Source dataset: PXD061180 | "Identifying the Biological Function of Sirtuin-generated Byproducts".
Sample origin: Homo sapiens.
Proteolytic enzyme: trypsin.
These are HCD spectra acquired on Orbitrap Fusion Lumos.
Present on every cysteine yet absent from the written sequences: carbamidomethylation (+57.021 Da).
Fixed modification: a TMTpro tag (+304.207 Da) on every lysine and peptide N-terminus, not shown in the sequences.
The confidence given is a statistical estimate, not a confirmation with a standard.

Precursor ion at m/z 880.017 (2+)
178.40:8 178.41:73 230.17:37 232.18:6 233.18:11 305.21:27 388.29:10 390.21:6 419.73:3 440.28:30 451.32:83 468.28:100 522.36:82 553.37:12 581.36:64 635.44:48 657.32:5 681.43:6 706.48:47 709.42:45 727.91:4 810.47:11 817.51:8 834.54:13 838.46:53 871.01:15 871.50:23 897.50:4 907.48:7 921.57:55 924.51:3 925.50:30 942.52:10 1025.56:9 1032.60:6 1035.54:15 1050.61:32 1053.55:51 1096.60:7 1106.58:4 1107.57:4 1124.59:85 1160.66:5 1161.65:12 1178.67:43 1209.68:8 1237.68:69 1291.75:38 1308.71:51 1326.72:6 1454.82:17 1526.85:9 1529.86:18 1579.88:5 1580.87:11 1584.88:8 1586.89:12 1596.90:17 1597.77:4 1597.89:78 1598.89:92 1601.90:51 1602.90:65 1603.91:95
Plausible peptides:
#1 YIQESQALAK (99%)
Modified residues: only the fixed ones
Formula: C67[13C]14H133N15[15N]4O23
Calculated monoisotopic mass: 1758.0173 Da
Matched intensity: 64%
Precursor neutral mass: 1758.019 Da
Peak identities: 305.21: intact tag; 440.28: a1; 451.32: y1; 468.28: b1; 522.36: y2; 553.37: a2; 581.36: b2; 635.44: y3; 681.43: a3; 706.48: y4; 709.42: b3; 810.47: a4; 817.51: y5-NH3; 834.54: y5; 838.46: b4; 871.01: prec-H2O²⁺; 871.50: prec-NH3²⁺; 897.50: a5; 907.48: b5-H2O; 921.57: y6; 925.50: b5; 1025.56: a6; 1032.60: y7-H2O; 1035.54: b6-H2O; 1050.61: y7; 1053.55: b6; 1096.60: a7; 1106.58: b7-H2O; 1107.57: b7-NH3; 1124.59: b7; 1160.66: y8-H2O; 1161.65: y8-NH3; 1178.67: y8; 1209.68: a8; 1237.68: b8; 1291.75: y9; 1308.71: b9